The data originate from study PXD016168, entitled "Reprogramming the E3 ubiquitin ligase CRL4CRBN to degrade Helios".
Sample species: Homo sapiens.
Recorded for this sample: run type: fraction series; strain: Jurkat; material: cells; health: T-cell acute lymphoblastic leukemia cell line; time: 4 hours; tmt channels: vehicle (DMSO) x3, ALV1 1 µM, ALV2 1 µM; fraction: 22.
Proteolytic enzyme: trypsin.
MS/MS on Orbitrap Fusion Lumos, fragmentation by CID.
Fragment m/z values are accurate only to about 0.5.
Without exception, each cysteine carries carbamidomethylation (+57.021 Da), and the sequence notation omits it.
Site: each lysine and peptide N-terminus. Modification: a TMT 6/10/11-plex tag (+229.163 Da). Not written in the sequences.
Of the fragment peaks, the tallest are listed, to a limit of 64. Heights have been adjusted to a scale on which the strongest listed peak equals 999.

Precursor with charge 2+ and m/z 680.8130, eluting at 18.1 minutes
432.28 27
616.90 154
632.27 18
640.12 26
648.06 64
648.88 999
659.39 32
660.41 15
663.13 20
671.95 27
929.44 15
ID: SDAFNM(ox)QM(ox)R
ID confidence: 0.60
Precursor neutral mass: 1359.611 Da
Peak labels:
- b4-H2O, 632.27
- precursor-H2O^2, 671.95